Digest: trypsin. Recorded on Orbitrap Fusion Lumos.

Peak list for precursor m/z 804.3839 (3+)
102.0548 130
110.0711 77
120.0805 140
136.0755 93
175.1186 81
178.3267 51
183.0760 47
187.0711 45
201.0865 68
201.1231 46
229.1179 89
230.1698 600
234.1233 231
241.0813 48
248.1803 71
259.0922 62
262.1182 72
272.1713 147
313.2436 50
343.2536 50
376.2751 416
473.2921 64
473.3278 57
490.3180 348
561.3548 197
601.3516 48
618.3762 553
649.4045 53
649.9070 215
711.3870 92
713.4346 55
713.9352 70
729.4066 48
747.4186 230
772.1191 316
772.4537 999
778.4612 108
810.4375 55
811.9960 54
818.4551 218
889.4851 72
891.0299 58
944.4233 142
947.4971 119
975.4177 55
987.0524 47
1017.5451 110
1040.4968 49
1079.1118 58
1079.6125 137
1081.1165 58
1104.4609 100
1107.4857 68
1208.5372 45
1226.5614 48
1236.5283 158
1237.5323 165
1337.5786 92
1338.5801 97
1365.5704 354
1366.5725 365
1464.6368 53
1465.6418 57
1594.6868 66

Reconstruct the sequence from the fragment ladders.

Converting the precursor at m/z 804.3839 (3+) to neutral mass gives 2410.130 Da.

y ions read from the C-terminal end; the starting point is water plus a proton (19.018):
y1 376.2751: +357.2573 = K(+229.16)
y2 490.3180: +114.0429 = N
y3 561.3548: +71.0368 = A
y4 618.3762: +57.0214 = G
y5 747.4186: +129.0424 = E
y6 818.4551: +71.0365 = A
y7 947.4971: +129.0420 = E
Delta (MH+ - last y): 1463.64 = residues not identified by this step

b series, read from the N-terminus, beginning at a proton (1.007):
b2 262.1182: +261.1109 = a gap (could be F + N, in either order)
b ion 944.4233: +682.3051 = residues not identified by this step
b ion 1107.4857: +163.0624 = Y
b ion 1236.5283: +129.0426 = E
b ion 1365.5704: +129.0421 = E
b ion 1464.6368: +99.0664 = V

These singly charged ions give only part of the sequence: [261.1109][682.3051]YEEVEAEGANK(+229.16).

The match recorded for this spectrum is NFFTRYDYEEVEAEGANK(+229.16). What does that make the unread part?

Gap 261.1109 -> NF (261.111)
Gap 682.3051 -> FTRYD (682.307)
The whole peptide comes to 2410.128 Da, against 2410.130 measured.

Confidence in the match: confident
Fragment matches:
* 230.1698 = intact tag
* 618.3762 = y4
* 376.2751 = y1
* 1366.5725 = b10 isotope
* 1365.5704 = b10
* 490.3180 = y2
* 234.1233 = a2
* 747.4186 = y5
* 818.4551 = y6
* 561.3548 = y3
* 1237.5323 = b9 isotope
* 1236.5283 = b9
* 944.4233 = b7
* 120.0805 = immonium F
* 102.0548 = immonium E
* 947.4971 = y7
* 1338.5801 = a10 isotope
* 136.0755 = immonium Y
* 1337.5786 = a10
* 262.1182 = b2
* 1107.4857 = b8
* 473.2921 = y2-NH3
* 1465.6418 = b11 isotope
* 1464.6368 = b11
* 601.3516 = y4-NH3
* 729.4066 = y5-H2O
* 1208.5372 = a9